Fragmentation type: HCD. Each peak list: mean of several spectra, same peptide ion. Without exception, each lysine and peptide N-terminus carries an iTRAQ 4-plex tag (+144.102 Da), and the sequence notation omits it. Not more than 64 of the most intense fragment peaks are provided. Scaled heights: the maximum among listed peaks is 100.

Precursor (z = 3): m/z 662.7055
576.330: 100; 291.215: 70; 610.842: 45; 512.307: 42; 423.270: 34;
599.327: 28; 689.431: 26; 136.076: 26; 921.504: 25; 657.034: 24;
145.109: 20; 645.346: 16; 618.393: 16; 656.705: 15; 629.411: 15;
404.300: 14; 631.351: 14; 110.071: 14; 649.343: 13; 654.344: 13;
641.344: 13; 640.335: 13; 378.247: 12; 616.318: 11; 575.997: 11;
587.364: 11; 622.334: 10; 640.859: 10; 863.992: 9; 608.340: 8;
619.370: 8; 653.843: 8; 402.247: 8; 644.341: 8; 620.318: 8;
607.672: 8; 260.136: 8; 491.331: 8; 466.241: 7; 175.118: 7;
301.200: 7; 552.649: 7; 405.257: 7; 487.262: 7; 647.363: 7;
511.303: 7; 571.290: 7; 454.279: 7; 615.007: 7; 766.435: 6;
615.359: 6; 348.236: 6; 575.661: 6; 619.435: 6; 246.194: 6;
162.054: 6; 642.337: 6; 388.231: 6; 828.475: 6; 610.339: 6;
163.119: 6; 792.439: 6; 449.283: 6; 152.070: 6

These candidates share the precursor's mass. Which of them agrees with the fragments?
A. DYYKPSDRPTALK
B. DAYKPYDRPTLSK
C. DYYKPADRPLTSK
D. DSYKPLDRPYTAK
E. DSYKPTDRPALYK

Answer: B
Ion types: b and y; matched: 4 for A, 12 for B, 8 for C, 3 for D and 4 for E.

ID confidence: 0.99
Fragment ions: 576.33 (y12+++) | 291.22 (y1) | 610.84 (y9++) | 423.27 (y6++) | 689.43 (y5) | 136.08 (immonium Y) | 657.03 (p-NH3+++) | 145.11 (intact tag) | 656.71 (p-H2O+++) | 649.34 (b8++) | 640.34 (b8-H2O++) | 378.25 (y2) | 863.99 (y12++) | 260.14 (b1) | 491.33 (y3) | 466.24 (a3) | 552.65 (y11+++) | 571.29 (b7++) | 766.44 (b4) | 828.48 (y11++)